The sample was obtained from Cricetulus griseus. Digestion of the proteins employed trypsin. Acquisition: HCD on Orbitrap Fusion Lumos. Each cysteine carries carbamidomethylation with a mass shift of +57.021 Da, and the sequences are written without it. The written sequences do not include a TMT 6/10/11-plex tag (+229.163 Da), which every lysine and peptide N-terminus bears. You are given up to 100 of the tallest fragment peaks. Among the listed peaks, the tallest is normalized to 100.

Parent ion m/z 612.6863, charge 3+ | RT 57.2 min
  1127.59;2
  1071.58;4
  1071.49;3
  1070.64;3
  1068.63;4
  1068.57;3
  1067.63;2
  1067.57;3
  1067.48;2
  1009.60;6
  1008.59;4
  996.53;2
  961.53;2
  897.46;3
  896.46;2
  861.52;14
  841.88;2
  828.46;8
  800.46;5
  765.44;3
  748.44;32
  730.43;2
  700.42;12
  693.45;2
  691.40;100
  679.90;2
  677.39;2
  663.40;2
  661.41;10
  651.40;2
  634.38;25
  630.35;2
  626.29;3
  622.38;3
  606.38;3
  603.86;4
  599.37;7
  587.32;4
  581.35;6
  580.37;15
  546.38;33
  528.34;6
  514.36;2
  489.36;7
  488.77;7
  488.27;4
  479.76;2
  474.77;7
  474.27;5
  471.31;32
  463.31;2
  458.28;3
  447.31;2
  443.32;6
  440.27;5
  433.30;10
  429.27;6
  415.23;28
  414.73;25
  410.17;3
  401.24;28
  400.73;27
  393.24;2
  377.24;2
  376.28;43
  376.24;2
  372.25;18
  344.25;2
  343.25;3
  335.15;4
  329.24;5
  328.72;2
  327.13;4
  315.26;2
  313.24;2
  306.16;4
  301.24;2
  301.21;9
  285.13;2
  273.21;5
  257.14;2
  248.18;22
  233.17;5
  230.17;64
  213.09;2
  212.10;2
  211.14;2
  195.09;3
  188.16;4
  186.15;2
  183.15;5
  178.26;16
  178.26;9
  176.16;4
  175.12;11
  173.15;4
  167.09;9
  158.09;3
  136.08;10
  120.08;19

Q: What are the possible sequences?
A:
1. AAVYGHFISDGIK - near certain, 99%

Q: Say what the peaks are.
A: {"376.28": "y1", "489.36": "y2", "546.38": "y3", "661.41": "y4", "748.44": "y5", "861.52": "y6", "1008.59": "y7", "301.21": "b1", "372.25": "b2", "471.31": "b3", "634.38": "b4", "691.40": "b5", "828.46": "b6", "414.73": "b6(2+)", "488.27": "b7(2+)", "730.43": "y5-18", "273.21": "a1", "344.25": "a2", "443.32": "a3", "606.38": "a4", "663.40": "a5", "800.46": "a6", "167.09": "GH-28 internal", "195.09": "GH internal", "257.14": "HF-28 internal", "285.13": "HF internal", "120.08": "F immonium", "136.08": "Y immonium", "230.17": "whole tag"}

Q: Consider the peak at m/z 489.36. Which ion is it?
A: The peak at m/z 489.36 is the ion y2, which here means the last 2 residues (IK), charge 1+.

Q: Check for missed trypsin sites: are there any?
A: None present.